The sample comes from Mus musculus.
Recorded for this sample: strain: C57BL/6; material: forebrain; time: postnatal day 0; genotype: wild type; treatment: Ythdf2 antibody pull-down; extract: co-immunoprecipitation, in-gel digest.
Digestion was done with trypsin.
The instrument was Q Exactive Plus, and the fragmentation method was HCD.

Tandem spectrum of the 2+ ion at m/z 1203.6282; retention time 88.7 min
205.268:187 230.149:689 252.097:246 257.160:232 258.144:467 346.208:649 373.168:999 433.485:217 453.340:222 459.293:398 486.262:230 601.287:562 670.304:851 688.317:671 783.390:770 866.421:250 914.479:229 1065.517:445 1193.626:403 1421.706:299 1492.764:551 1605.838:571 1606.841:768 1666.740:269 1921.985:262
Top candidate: [+57.0215]-SLDLDSIIAEVKAQYEDIAQK - more likely than not
Peak annotations:
* 230.149 = a2
* 257.160 = y2-18
* 258.144 = b2
* 346.208 = y3
* 373.168 = b3
* 459.293 = y4
* 486.262 = b4
* 601.287 = b5
* 670.304 = b6-18
* 688.317 = b6
* 783.390 = b7-18
* 866.421 = y7
* 914.479 = b8
* 1065.517 = y9
* 1193.626 = y10
* 1421.706 = y12
* 1492.764 = y13
* 1605.838 = y14
* 1606.841 = y14 M+1